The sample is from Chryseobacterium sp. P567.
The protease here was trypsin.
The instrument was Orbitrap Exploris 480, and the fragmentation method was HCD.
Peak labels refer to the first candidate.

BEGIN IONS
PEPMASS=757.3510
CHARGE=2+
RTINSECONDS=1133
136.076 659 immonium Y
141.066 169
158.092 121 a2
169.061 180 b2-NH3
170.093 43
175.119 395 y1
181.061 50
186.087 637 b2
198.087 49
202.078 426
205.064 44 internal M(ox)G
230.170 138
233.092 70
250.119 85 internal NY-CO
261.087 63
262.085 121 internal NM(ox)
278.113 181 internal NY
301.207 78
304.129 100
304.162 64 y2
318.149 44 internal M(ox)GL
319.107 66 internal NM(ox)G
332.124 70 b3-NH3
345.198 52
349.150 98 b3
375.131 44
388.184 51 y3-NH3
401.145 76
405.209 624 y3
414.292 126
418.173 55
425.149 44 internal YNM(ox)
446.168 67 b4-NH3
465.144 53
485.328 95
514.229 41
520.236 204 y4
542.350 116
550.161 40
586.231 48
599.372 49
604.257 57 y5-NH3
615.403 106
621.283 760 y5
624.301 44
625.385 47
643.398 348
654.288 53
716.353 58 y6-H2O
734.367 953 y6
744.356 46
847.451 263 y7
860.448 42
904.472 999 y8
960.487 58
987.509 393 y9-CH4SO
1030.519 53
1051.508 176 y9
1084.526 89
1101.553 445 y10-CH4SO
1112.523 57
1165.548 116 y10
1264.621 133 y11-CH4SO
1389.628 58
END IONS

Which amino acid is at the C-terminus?
Arginine (R)

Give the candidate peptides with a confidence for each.
ANYNM(ox)GLITDTER
Probability: 99%
Other contenders: none

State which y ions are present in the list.
y1, y2, y3, y4, y5, y6, y7, y8, y9 and y10.

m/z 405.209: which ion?
That's y3 at m/z 405.209, in other words the last 3 residues (TER), charge 1+.

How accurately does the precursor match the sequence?
The error is -0.3 ppm, given a calculated m/z of 757.3512.

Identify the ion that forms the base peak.
m/z 904.472, ion y8, the last 8 residues (GLITDTER), charge 1+.